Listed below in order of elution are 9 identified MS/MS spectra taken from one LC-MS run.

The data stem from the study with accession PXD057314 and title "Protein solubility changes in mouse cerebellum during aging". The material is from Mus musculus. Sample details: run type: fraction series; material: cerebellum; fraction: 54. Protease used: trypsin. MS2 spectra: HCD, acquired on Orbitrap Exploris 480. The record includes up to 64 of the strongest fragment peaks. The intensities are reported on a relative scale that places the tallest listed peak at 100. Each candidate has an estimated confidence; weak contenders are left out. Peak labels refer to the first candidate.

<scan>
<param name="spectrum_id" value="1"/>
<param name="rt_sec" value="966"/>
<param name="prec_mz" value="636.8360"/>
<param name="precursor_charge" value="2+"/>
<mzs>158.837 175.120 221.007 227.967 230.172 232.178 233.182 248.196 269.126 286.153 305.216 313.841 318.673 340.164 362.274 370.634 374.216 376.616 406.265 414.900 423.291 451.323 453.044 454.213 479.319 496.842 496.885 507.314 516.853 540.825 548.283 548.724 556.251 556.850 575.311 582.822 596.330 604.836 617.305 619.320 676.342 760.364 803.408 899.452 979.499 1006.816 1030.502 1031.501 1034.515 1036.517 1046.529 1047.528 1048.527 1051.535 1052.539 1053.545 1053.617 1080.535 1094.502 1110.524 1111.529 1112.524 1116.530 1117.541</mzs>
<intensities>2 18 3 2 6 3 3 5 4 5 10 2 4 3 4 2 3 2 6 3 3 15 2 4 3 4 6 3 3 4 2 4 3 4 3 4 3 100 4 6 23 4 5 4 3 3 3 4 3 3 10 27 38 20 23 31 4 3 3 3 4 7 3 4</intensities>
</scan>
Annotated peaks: 175.120 y1 +R, 374.216 y3 +AQ, 548.283 y5 +SS, 619.320 y6 +A, 406.265 b1 +[TMTpro]-T, 507.314 b2 +T, 899.452 b6, 286.153 y2-17, 803.408 y8-64, 1080.535 b8-18, 479.319 a2, 604.836 prec-64(2+), 305.216 cleaved tag
Sequence: [TMTpro]-TTM[Oxidation]ASSAQR
How sure: fairly confident, 90%
Mods: a TMTpro tag on the N-terminus and oxidation on M3

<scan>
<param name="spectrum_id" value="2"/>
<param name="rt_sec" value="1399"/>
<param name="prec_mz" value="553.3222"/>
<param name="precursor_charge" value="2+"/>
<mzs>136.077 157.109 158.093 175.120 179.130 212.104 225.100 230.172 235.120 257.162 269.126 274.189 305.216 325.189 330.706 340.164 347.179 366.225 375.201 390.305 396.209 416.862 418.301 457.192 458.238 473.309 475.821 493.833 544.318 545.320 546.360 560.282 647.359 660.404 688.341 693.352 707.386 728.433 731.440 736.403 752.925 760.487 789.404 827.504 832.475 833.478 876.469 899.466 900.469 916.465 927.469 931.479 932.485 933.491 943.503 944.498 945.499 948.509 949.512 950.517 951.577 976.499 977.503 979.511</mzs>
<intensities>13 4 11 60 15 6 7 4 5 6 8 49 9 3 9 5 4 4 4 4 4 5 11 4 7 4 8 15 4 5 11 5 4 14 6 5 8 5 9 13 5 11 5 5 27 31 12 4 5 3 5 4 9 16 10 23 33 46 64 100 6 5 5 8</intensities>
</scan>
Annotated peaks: 175.120 y1 +R, 375.201 y3 +AE, 560.282 y5 +NA, 688.341 y6 +Q, 418.301 b1 +[TMTpro]-L, 546.360 b2 +Q, 660.404 b3 +N, 731.440 b4 +A, 157.109 y1-18, 158.093 y1-17, 390.305 a1, 544.318 prec-18(2+), 305.216 cleaved tag
Sequence: [TMTpro]-LQNAAER
How sure: confident, 99%
Mods: a TMTpro tag on the N-terminus

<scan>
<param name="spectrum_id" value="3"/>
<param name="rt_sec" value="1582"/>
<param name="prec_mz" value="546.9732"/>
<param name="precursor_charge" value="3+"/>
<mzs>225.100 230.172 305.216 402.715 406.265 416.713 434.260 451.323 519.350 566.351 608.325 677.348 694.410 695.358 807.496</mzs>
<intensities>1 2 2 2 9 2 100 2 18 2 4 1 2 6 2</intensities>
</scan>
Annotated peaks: 451.323 y1 +K[TMTpro], 566.351 y2 +D, 694.410 y3 +Q, 807.496 y4 +L, 608.325 b3 +[TMTpro]-STD, 695.358 b4 +S, 416.713 b5(2+) +H, 677.348 b4-18, 305.216 cleaved tag
Sequence: [TMTpro]-STDSHLQDK[TMTpro]
How sure: fairly confident, 90%
Mods: a TMTpro tag on the N-terminus and a TMTpro tag on K9

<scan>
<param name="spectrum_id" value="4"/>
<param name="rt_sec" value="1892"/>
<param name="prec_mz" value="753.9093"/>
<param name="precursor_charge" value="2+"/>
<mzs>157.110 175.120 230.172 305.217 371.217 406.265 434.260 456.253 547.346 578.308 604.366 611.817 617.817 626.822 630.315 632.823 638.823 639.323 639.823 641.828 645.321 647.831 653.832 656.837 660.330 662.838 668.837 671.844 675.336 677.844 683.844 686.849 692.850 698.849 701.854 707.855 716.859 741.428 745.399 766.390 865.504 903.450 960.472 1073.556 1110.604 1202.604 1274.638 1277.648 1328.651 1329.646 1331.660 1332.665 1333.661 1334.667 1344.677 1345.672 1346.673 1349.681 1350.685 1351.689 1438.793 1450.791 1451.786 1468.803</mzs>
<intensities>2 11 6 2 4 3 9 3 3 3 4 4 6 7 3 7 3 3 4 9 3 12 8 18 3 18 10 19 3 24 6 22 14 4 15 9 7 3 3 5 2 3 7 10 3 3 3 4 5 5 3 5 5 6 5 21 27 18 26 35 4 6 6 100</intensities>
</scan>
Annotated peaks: 175.120 y1 +R, 578.308 y4 +QQF, 766.390 y6 +ST, 903.450 y7 +H, 960.472 y8 +G, 1073.556 y9 +L, 434.260 b1 +[TMTpro]-E, 547.346 b2 +L, 604.366 b3 +G, 741.428 b4 +H, 157.110 y1-18, 456.253 b6-18(2+), 406.265 a1, 745.399 prec-17(2+), 305.217 cleaved tag
Sequence: [TMTpro]-ELGHSTQQFR
How sure: fairly confident, 90%
Mods: a TMTpro tag on the N-terminus

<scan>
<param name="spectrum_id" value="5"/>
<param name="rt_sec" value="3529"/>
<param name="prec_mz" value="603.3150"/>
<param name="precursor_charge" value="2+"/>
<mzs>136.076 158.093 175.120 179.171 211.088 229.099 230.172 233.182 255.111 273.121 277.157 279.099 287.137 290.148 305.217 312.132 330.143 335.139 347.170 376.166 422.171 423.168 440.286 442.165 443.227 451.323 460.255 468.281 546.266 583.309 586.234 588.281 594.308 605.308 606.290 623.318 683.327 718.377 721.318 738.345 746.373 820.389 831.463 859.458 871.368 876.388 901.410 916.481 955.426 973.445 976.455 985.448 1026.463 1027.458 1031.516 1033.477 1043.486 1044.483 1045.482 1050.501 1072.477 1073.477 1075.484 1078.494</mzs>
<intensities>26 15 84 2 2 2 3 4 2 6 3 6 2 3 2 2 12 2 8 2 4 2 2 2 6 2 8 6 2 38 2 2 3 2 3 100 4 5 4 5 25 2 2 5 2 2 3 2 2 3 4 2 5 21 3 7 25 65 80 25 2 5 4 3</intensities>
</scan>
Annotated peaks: 175.120 y1 +R, 290.148 y2 +D, 347.170 y3 +G, 460.255 y4 +L, 623.318 y5 +Y, 738.345 y6 +D, 468.281 b1 +[TMTpro]-Y, 583.309 b2 +D, 746.373 b3 +Y, 859.458 b4 +L, 916.481 b5 +G, 1031.516 b6 +D, 158.093 y1-17, 273.121 y2-17, 330.143 y3-17, 443.227 y4-17, 605.308 y5-18, 606.290 y5-17, 721.318 y6-17, 440.286 a1, 718.377 a3, 831.463 a4, 594.308 prec-18(2+), 277.157 internal YL, 279.099 internal DY, 136.076 imm(Y), 305.217 cleaved tag
Sequence: [TMTpro]-YDYLGDR
How sure: confident, 99%
Mods: a TMTpro tag on the N-terminus

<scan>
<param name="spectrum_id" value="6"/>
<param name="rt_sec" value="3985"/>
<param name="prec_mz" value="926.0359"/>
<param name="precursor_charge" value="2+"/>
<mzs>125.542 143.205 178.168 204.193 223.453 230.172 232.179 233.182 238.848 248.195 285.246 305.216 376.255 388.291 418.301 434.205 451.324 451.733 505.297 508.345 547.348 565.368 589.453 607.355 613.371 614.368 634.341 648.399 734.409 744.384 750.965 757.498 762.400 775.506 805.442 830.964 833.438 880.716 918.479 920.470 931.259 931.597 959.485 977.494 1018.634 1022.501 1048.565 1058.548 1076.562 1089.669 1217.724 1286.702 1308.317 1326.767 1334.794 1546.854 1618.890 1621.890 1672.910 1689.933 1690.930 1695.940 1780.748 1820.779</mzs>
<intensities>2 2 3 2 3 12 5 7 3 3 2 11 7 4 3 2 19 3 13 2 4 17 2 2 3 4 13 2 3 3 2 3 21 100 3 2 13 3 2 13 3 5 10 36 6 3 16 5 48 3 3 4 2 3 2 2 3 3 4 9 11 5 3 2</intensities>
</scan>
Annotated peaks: 451.324 y1 +K[TMTpro], 565.368 y2 +N, 775.506 y4 +PI, 931.597 y6 +GV, 1018.634 y7 +S, 1089.669 y8 +A, 1217.724 y9 +Q, 376.255 b1 +[TMTpro]-A, 505.297 b2 +E, 634.341 b3 +E, 762.400 b4 +Q, 833.438 b5 +A, 920.470 b6 +S, 977.494 b7 +G, 1076.562 b8 +V, 1286.702 b10 +PI, 757.498 y4-18, 744.384 b4-18, 959.485 b7-18, 1058.548 b8-18, 734.409 a4, 805.442 a5, 1048.565 a8, 305.216 cleaved tag
Sequence: [TMTpro]-AEEQASGVPINK[TMTpro]
How sure: confident, 99%
Mods: a TMTpro tag on the N-terminus and a TMTpro tag on K12

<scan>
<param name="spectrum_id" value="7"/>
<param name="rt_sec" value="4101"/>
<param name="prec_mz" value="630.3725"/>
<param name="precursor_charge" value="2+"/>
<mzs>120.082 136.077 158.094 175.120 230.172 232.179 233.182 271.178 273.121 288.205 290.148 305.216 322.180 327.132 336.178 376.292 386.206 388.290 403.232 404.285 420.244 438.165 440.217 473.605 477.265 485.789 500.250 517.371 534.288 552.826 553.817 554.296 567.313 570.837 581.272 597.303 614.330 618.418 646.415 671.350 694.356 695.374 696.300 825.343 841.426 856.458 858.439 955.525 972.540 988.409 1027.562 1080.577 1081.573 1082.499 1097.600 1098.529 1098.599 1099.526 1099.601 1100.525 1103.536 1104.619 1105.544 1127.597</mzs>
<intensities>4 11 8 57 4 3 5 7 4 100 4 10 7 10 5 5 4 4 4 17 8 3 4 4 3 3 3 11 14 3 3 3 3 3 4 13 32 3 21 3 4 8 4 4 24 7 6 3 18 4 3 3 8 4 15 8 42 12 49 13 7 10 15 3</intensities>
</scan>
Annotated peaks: 175.120 y1 +R, 288.205 y2 +L, 403.232 y3 +D, 614.330 y5 +PN, 856.458 y7 +IE, 404.285 b1 +[TMTpro]-V, 517.371 b2 +I, 646.415 b3 +E, 972.540 b6 +PND, 158.094 y1-17, 271.178 y2-17, 386.206 y3-17, 500.250 y4-17, 597.303 y5-17, 376.292 a1, 618.418 a3, 327.132 internal PND, 440.217 internal PNDL, 305.216 cleaved tag
Sequence: [TMTpro]-VIEPNDLR
How sure: confident, 99%
Mods: a TMTpro tag on the N-terminus
Probable co-eluting peptide: [TMTpro]-DFQYIDR [z=2] - 290.148 y2, 567.313 b2, 694.356 y5, 695.374 b3, 841.426 y6, 858.439 b4

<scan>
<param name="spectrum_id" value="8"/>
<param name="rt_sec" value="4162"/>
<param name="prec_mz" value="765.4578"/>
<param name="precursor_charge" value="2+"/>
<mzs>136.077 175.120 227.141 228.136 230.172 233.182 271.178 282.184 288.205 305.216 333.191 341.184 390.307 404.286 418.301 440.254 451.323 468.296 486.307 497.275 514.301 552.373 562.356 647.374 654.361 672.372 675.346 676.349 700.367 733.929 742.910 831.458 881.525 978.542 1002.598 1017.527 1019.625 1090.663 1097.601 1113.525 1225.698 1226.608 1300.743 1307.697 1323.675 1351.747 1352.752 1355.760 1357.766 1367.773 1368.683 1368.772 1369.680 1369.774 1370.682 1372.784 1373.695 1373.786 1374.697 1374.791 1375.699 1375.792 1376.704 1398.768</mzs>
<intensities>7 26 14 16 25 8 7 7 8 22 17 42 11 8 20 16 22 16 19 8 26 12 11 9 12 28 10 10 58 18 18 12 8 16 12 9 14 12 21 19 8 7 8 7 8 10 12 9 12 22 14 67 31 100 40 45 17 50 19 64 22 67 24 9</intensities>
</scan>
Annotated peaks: 451.323 y1 +K[TMTpro], 552.373 y2 +T, 1019.625 y6, 1090.663 y7 +A, 227.141 b2 +[Acetyl]-AL, 341.184 b3 +N, 440.254 b4 +V, 978.542 b9, 1002.598 y6-17, 305.216 cleaved tag
Sequence: [Acetyl]-ALNVAPVRDTK[TMTpro]
How sure: fairly confident, 90%
Mods: acetylation on the N-terminus and a TMTpro tag on K11

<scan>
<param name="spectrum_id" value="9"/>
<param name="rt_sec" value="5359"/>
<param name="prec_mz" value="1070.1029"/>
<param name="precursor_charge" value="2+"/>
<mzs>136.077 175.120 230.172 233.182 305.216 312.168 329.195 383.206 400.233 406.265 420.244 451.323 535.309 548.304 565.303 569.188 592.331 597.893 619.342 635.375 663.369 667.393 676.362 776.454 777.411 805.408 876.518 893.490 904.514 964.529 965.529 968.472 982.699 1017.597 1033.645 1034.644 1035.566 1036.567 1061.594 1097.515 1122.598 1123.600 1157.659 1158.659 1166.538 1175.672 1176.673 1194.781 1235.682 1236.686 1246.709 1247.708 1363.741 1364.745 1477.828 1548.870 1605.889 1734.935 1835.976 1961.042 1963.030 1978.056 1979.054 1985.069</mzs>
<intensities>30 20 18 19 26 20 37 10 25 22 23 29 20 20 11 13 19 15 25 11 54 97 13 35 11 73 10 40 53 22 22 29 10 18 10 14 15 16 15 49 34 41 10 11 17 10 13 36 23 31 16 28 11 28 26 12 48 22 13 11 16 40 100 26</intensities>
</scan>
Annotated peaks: 175.120 y1 +R, 329.195 y3 +PG, 400.233 y4 +A, 667.393 y7 +PAV, 893.490 y9 +PE, 964.529 y10 +A, 1035.566 y11 +A, 1122.598 y12 +S, 1235.682 y13 +I, 1363.741 y14 +Q, 406.265 b1 +[TMTpro]-T, 535.309 b2 +E, 592.331 b3 +G, 663.369 b4 +A, 776.454 b5 +L, 904.514 b6 +Q, 1017.597 b7 +I, 1175.672 b9 +SA, 1246.709 b10 +A, 312.168 y3-17, 383.206 y4-17, 1157.659 b9-18, 635.375 a4, 876.518 a6, 1061.594 prec-17(2+), 565.303 internal PEPAVA, 305.216 cleaved tag, 965.529 y10 M+1, 1036.567 y11 M+1, 1123.600 y12 M+1, 1158.659 b9-18 M+1, 1176.673 b9 M+1, 1236.686 y13 M+1
Sequence: [TMTpro]-TEGALQISAAPEPAVAPGR
How sure: confident, 99%
Mods: a TMTpro tag on the N-terminus